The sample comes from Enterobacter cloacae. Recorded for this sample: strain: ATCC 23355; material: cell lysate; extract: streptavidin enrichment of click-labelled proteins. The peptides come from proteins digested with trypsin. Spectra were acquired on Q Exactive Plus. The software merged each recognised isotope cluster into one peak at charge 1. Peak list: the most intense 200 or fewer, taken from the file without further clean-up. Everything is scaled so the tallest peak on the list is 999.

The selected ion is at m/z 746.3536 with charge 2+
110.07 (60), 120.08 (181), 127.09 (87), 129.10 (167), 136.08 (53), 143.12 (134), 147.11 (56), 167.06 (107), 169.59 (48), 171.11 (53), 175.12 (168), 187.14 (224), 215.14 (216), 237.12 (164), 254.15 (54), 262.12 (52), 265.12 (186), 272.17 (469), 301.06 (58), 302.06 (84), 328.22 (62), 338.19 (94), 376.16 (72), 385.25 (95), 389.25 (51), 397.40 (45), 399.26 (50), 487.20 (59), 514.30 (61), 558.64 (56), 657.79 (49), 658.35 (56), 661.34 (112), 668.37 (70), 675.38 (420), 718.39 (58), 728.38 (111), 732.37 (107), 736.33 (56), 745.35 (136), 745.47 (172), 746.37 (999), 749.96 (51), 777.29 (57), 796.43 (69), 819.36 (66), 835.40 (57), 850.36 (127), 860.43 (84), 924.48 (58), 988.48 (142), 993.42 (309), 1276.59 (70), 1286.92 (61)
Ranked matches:
1. FGGNQQQAM[+15.9949]ELPR (0.99)
Elemental formula: C62H98N20O21S | Mass error: -0.6 ppm | Matched intensity: 26% | Backbone bonds with an ion: 10 of 12 | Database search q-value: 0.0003 | Protein: Trigger factor (tig, A0AB37VSJ5) | Location: 322-334 | Species: Enterobacter cloacae | Order not shown by the fragments: F1-G3
Ions assigned: 120.08: Imm-F, 175.12: y1, 262.12: b3, 272.17: y2, 376.16: b4, 385.25: y3, 487.20: b5-17, 514.30: y4, 661.34: y5, 668.37: y6-64, 732.37: y6, 796.43: y7-64, 860.43: y7, 988.48: y8